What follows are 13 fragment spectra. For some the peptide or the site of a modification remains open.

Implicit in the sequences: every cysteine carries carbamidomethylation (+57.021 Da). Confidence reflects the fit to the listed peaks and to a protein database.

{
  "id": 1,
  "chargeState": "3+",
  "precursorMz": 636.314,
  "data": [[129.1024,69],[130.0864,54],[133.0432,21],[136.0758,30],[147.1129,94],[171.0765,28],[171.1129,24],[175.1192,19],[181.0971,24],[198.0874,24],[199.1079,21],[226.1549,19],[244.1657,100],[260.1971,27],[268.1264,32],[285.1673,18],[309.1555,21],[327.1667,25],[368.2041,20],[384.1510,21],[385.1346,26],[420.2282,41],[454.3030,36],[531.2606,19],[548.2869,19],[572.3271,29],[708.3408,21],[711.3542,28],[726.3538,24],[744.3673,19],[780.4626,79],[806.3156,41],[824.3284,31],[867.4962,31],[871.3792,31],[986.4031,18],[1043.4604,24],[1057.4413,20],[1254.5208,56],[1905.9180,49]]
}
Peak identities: [(129.1024, "y1-H2O"), (130.0864, "y1-NH3"), (147.1129, "y1"), (226.1549, "y2-H2O"), (244.1657, "y2"), (285.1673, "b2"), (309.1555, "int. PTQ-H2O"), (327.1667, "int. PTQ"), (368.2041, "b3-H2O"), (454.3030, "y4"), (744.3673, "b7-H3PO4"), (780.4626, "y7"), (824.3284, "b7-H2O"), (867.4962, "y8")]
Top hit: RQTTTSS[Phospho]PTSPTQPIPK - 35%; else RQT[Phospho]TTSSPTSPTQPIPK - 20%; else RQTTTS[Phospho]SPTSPTQPIPK - 15%; else RQTTT[Phospho]SSPTSPTQPIPK - 10%; else anything else - 20%

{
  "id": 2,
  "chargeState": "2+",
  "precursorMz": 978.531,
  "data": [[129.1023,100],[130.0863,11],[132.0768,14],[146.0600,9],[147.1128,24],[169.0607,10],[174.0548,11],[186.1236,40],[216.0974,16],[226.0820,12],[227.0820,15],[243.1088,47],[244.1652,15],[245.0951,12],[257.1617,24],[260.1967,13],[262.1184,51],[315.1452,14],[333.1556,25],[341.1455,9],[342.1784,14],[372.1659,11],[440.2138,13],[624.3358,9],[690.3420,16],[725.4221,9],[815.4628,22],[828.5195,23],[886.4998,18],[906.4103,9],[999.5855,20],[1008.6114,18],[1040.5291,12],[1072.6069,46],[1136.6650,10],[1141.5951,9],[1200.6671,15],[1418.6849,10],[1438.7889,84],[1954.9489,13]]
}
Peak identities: [(129.1023, "y1-H2O"), (130.0863, "y1-NH3"), (147.1128, "y1"), (257.1617, "int. AGK"), (260.1967, "y2"), (262.1184, "b2"), (315.1452, "b3-H2O"), (333.1556, "b3"), (341.1455, "int. PEN"), (372.1659, "b4-H2O"), (440.2138, "int. PENV"), (624.3358, "int. PENVLA"), (815.4628, "y7"), (886.4998, "y8"), (999.5855, "y9"), (1141.5951, "b11"), (1438.7889, "y13")]
Top hit: AW[Trp->Kynurenin]AGKPENVLAGQQELIK - 40%; else anything else - 60%

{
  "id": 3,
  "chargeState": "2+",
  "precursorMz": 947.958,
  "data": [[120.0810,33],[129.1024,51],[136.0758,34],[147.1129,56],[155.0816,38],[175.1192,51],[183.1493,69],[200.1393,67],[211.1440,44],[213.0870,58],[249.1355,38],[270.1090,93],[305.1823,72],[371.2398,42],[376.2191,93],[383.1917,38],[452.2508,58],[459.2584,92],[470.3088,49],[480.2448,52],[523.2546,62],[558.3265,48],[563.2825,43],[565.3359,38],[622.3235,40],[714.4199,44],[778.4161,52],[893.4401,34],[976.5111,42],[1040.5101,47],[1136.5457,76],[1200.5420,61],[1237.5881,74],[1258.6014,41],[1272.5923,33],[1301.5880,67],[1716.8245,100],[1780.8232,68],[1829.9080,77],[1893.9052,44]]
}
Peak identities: [(120.0810, "imm F"), (129.1024, "y1-H2O"), (147.1129, "y1"), (155.0816, "int. GP"), (183.1493, "a2"), (211.1440, "b2"), (213.0870, "int. PD"), (270.1090, "int. PDG"), (305.1823, "y3"), (376.2191, "y4"), (383.1917, "b4"), (452.2508, "a5"), (459.2584, "y5-CH4SO"), (480.2448, "b5"), (523.2546, "y5"), (558.3265, "y6-CH4SO"), (622.3235, "y6"), (714.4199, "y8-CH4SO"), (778.4161, "y8"), (893.4401, "y9"), (976.5111, "y10-CH4SO"), (1040.5101, "y10"), (1136.5457, "y11-CH4SO"), (1200.5420, "y11"), (1237.5881, "y12-CH4SO"), (1272.5923, "b12"), (1301.5880, "y12"), (1716.8245, "y17-CH4SO"), (1780.8232, "y17"), (1893.9052, "precursor")]
Top hit: IPDGPLTCFDGVVM[Oxidation]AGTK isolated at M+1 - 99%
Theoretical neutral mass: 1892.9012 Da

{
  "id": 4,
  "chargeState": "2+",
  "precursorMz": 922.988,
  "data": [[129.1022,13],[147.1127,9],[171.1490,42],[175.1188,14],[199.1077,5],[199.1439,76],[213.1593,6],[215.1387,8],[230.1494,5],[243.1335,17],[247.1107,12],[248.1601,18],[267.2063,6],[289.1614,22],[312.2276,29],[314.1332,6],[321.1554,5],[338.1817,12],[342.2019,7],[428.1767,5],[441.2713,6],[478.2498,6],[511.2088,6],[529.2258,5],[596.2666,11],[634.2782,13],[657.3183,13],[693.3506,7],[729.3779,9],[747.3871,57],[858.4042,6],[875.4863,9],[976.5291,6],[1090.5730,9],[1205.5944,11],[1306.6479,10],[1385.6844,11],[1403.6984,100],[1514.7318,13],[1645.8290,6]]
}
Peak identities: [(129.1022, "y1-H2O"), (147.1127, "y1"), (171.1490, "a2"), (199.1077, "int. PT"), (199.1439, "b2"), (213.1593, "int. VL"), (215.1387, "int. LE-CO"), (230.1494, "y2-H2O"), (243.1335, "int. LE"), (248.1601, "y2"), (312.2276, "b3"), (314.1332, "int. PTD"), (342.2019, "int. VLE"), (428.1767, "int. PTDN"), (441.2713, "b4"), (478.2498, "y4"), (529.2258, "int. PTDNT"), (657.3183, "int. PTDNTK"), (693.3506, "y13-H2O++"), (729.3779, "y7-H2O"), (747.3871, "y7"), (875.4863, "y8"), (976.5291, "y9"), (1090.5730, "y10"), (1205.5944, "y11"), (1306.6479, "y12"), (1385.6844, "y13-H2O"), (1403.6984, "y13"), (1514.7318, "y14-H2O"), (1645.8290, "y15")]
Top hit: VVLEPTDNTKPTATETK isolated at M+1 - 99%
Theoretical neutral mass: 1842.9575 Da; Protein match: Muscle-specific protein 300 kDa isoform X1 (LOC118265080, A0A9R0F4L3)

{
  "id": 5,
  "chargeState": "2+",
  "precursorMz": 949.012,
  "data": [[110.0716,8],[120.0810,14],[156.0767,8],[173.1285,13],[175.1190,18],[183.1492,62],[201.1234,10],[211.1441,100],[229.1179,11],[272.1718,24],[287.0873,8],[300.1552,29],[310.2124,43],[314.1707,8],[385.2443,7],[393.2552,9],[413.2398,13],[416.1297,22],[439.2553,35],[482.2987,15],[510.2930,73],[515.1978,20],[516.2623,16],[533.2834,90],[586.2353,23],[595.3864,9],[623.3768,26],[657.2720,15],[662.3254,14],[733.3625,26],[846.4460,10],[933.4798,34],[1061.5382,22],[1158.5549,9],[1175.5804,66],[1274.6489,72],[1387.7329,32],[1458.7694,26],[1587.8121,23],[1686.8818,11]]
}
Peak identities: [(120.0810, "imm F"), (173.1285, "int. SI-CO"), (175.1190, "y1"), (183.1492, "a2"), (201.1234, "int. SI"), (211.1441, "b2"), (229.1179, "int. VE"), (300.1552, "int. VEA"), (310.2124, "b3"), (314.1707, "int. EAI"), (413.2398, "int. LVEA"), (439.2553, "b4"), (482.2987, "a5"), (510.2930, "b5"), (533.2834, "y4"), (623.3768, "b6"), (662.3254, "y5"), (733.3625, "y6"), (846.4460, "y7"), (933.4798, "y8"), (1061.5382, "y9"), (1158.5549, "y10-NH3"), (1175.5804, "y10"), (1274.6489, "y11"), (1387.7329, "y12"), (1458.7694, "y13"), (1587.8121, "y14"), (1686.8818, "y15")]
Top hit: PLVEAIVNQSIAEPNFR - 99%
Theoretical neutral mass: 1896.0105 Da

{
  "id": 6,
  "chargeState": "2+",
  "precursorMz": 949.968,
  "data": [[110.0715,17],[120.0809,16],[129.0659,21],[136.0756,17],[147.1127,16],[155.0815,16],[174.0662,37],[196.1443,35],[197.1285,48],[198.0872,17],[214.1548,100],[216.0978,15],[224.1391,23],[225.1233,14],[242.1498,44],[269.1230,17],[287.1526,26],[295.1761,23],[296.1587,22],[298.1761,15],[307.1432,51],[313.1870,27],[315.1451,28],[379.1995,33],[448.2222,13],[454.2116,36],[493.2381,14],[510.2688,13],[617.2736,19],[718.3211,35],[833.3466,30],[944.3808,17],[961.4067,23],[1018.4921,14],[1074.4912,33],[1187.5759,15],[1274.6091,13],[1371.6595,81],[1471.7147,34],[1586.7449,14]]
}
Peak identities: [(120.0809, "imm F"), (136.0756, "imm Y"), (147.1127, "y1"), (198.0872, "int. TN-H2O"), (214.1548, "a2"), (216.0978, "int. TN"), (224.1391, "b2-H2O"), (225.1233, "b2-NH3"), (242.1498, "b2"), (295.1761, "b3-H2O"), (296.1587, "b3-NH3"), (298.1761, "int. P[Oxidation]AL"), (307.1432, "y2"), (313.1870, "b3"), (454.2116, "y3"), (510.2688, "b5-H2O"), (617.2736, "y4"), (718.3211, "y5"), (833.3466, "y6"), (944.3808, "y7-NH3"), (961.4067, "y7"), (1074.4912, "y8"), (1187.5759, "y9"), (1371.6595, "y11"), (1586.7449, "y13")]
Top hit: QIATNP[Oxidation]ALLQDTYFCK - 50%; else anything else - 50%

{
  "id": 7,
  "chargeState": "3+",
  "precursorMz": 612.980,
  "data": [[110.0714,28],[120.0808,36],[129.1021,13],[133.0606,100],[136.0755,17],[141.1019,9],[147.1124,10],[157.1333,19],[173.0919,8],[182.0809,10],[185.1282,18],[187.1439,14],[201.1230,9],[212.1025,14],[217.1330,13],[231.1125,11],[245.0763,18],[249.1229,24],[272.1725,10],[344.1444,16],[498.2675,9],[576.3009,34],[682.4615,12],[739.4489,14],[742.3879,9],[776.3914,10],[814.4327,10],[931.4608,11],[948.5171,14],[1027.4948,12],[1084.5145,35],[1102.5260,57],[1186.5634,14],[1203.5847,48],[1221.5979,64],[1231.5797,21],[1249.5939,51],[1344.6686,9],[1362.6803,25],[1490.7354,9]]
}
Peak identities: [(110.0714, "imm H"), (120.0808, "imm F"), (133.0606, "y1"), (201.1230, "int. SL"), (245.0763, "b2"), (344.1444, "b3"), (776.3914, "b7-H2O"), (931.4608, "b8"), (1027.4948, "b9-H2O"), (1084.5145, "b10-H2O"), (1102.5260, "b10"), (1221.5979, "a11"), (1231.5797, "b11-H2O"), (1249.5939, "b11"), (1344.6686, "b12-H2O"), (1362.6803, "b12"), (1490.7354, "b13")]
Top hit: EDVLHSLHNGFLQTLN - 99%
Theoretical neutral mass: 1835.9166 Da

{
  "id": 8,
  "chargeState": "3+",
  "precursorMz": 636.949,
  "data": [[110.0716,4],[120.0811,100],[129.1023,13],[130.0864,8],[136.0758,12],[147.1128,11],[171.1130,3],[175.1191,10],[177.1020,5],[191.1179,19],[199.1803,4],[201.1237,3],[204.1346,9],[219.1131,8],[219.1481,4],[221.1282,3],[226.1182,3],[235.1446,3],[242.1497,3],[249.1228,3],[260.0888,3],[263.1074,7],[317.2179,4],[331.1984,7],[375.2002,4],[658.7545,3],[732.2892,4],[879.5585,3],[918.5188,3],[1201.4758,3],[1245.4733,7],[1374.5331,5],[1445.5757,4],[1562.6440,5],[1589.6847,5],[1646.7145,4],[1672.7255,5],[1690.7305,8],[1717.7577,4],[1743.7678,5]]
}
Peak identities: [(120.0811, "imm F"), (129.1023, "y1-H2O"), (130.0864, "y1-NH3"), (147.1128, "y1"), (171.1130, "int. LG"), (191.1179, "a2"), (204.1346, "y2"), (219.1131, "b2"), (221.1282, "int. TF-CO"), (249.1228, "int. TF"), (317.2179, "y3"), (1445.5757, "b12-H2O"), (1589.6847, "y13"), (1672.7255, "y14-H2O"), (1690.7305, "y14"), (1743.7678, "y15-H2O")]
Top hit: FATFEQGTIWEDELGK plus a calcium ion in place of two protons (+37.947 Da), site not determined - 40%; else anything else - 60%

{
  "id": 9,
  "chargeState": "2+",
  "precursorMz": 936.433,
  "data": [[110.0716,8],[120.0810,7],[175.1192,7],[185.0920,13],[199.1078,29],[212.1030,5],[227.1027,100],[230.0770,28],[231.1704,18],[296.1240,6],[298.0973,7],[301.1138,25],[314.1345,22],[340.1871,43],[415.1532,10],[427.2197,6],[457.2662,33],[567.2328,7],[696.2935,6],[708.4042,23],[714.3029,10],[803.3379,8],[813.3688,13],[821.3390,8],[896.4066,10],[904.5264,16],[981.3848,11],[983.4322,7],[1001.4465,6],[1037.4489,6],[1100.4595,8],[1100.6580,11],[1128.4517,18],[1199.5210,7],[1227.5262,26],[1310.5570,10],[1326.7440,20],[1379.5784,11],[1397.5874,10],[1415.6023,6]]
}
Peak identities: [(110.0716, "imm H"), (120.0810, "imm F"), (230.0770, "b2"), (231.1704, "y2"), (296.1240, "int. SPE-H2O"), (301.1138, "b3"), (314.1345, "int. SPE"), (340.1871, "int. PEL"), (415.1532, "b4"), (427.2197, "int. SPEL"), (457.2662, "y4"), (567.2328, "int. PATHC"), (714.3029, "int. PATHCF"), (803.3379, "b8-H2O"), (981.3848, "b9"), (1100.4595, "a10"), (1128.4517, "b10"), (1199.5210, "a11"), (1227.5262, "b11"), (1310.5570, "b12-H2O"), (1397.5874, "b13-H2O"), (1415.6023, "b13")]
Top hit: NDANPATHCFVTSPELV - 99%
Theoretical neutral mass: 1870.8520 Da

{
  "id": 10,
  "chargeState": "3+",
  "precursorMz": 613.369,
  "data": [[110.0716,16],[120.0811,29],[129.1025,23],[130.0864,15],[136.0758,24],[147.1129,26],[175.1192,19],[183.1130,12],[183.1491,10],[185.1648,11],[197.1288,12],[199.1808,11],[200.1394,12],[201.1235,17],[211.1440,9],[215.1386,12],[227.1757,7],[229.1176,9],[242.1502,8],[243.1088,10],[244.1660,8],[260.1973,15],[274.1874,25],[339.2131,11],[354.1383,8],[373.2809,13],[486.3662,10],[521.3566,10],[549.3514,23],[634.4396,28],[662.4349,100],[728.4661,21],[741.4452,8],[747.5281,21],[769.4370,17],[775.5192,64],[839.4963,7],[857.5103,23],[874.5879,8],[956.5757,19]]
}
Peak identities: [(129.1025, "y1-H2O"), (130.0864, "y1-NH3"), (147.1129, "y1"), (242.1502, "int. GAL"), (243.1088, "int. NGA"), (260.1973, "y2"), (373.2809, "y3"), (486.3662, "y4"), (728.4661, "y7"), (741.4452, "a6"), (769.4370, "b6"), (839.4963, "y8-H2O"), (857.5103, "y8"), (956.5757, "y9")]
Top hit: ICRP[Oxidation]LLIVENGALLLK - 70%; else anything else - 30%

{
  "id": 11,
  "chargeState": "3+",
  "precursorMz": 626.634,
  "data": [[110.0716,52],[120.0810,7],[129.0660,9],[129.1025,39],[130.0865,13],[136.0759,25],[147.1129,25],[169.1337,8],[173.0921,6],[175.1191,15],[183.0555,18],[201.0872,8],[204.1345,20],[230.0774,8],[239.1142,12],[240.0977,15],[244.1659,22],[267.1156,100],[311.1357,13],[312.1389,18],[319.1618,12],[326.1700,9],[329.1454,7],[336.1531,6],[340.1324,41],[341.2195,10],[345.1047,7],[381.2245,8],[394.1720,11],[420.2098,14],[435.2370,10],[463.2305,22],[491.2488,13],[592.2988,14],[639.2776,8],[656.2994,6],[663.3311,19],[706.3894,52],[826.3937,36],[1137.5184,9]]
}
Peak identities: [(110.0716, "imm H"), (129.1025, "y1-H2O"), (130.0865, "y1-NH3"), (147.1129, "y1"), (239.1142, "b2-H2O"), (240.0977, "b2-NH3"), (244.1659, "y2"), (311.1357, "b3-NH3"), (326.1700, "int. PVE"), (329.1454, "int. QAE"), (345.1047, "int. NDD"), (381.2245, "y3"), (463.2305, "int. PVEH"), (639.2776, "b6-NH3"), (656.2994, "b6"), (706.3894, "y6")]
Top hit: QQAEQAANDDVPVEHPK isolated at M+2 - 90%
Theoretical neutral mass: 1874.8759 Da

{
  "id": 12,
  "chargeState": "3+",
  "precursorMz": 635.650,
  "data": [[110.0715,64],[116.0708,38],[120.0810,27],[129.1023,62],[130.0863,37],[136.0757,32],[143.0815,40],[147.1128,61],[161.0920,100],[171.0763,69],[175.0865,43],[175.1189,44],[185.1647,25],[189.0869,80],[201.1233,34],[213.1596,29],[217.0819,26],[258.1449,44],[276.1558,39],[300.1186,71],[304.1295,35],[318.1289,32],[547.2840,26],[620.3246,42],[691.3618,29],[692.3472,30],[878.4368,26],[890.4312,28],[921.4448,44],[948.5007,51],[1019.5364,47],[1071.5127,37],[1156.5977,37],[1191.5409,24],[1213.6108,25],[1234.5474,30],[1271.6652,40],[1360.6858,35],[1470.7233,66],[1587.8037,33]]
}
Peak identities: [(110.0715, "imm H"), (120.0810, "imm F"), (129.1023, "y1-H2O"), (130.0863, "y1-NH3"), (147.1128, "y1"), (161.0920, "a2"), (171.0763, "b2-H2O"), (189.0869, "b2"), (201.1233, "int. SL"), (217.0819, "int. SE"), (258.1449, "y2-H2O"), (276.1558, "y2"), (300.1186, "b3-H2O"), (318.1289, "b3"), (620.3246, "y6"), (691.3618, "y7"), (948.5007, "y10"), (1019.5364, "y11"), (1156.5977, "y12"), (1213.6108, "y13"), (1360.6858, "y14"), (1470.7233, "y15-H2O"), (1587.8037, "y16")]
Top hit: TSEVQFGHAGSLAGSTVEK - 99%
Theoretical neutral mass: 1903.9276 Da

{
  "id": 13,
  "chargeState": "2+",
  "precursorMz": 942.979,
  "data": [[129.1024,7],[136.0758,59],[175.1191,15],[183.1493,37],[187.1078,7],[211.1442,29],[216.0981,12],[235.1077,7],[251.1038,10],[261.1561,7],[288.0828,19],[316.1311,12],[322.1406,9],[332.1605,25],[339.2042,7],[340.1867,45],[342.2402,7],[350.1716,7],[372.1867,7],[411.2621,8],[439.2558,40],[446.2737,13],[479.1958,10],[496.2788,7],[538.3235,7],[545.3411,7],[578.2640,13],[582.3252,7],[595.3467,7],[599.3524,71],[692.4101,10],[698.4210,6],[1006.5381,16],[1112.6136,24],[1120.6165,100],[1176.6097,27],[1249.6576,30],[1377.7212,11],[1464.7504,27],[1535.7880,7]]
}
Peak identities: [(136.0758, "imm Y"), (175.1191, "y1"), (187.1078, "b2"), (216.0981, "int. SQ"), (235.1077, "int. YA"), (251.1038, "int. SY"), (316.1311, "int. PW[Dioxidation]"), (322.1406, "int. SYA"), (332.1605, "b3-H2O"), (350.1716, "b3"), (446.2737, "y4"), (545.3411, "y5"), (692.4101, "y6"), (1006.5381, "y8-NH3"), (1120.6165, "y9"), (1249.6576, "y10"), (1377.7212, "y11"), (1464.7504, "y12"), (1535.7880, "y13")]
Top hit: VSYASQEPW[Dioxidation]LFVATVR - 85%; else anything else - 15%
Theoretical neutral mass: 1883.9418 Da

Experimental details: The study's record names Spodoptera frugiperda and Trichoplusia ni. The digest was prepared with trypsin. Fragment peaks have been charge-reduced to 1+ wherever their charge could be determined.